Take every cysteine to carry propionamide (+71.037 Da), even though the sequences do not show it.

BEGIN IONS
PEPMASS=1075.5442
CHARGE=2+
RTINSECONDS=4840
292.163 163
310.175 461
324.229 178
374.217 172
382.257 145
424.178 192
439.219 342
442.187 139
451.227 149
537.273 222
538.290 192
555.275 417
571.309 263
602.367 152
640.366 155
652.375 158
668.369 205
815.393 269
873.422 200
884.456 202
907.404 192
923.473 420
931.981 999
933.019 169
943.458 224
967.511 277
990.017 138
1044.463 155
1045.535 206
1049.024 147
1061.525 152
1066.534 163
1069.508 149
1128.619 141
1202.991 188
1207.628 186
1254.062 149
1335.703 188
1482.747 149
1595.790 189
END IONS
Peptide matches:
- DTAPGLIM(+15.99)GAGNLGSQLVEYK (99%)
Calculated monoisotopic mass: 2149.0725 Da
Precursor mass error: +0.6 ppm
Bond coverage: 11 of 20
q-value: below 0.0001
Protein: VPS10 domain-containing receptor SorCS2 (SORCS2, Q96PQ0)
Observed mass: 2149.074 Da
Order not shown by the fragments: D1-T2, P4-G5, G9-A10, G11-L13, G14-L17, Y20-K21
Annotated peaks: y2 at 310.175 | y3 at 439.219 | y4 at 538.290 | y8 at 923.473 | y11 at 1207.628 | y13 at 1335.703 | y14 at 1482.747 | y15 at 1595.790 | y18++ at 931.981 | y19++ at 967.511 | b5 at 442.187 | b6 at 555.275 | b7 at 668.369 | b8 at 815.393 | b10 at 943.458 | y2-H2O at 292.163 | b5-H2O at 424.178 | b6-H2O at 537.273 | a7 at 640.366 | p-H2O++ at 1066.534

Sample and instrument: Species sampled: Homo sapiens. Sample details: material: cerebral cortex; clinical group: chronic traumatic encephalopathy; extract: sarkosyl-insoluble fraction. Proteins were proteolysed with trypsin. Instrument: timsTOF Pro.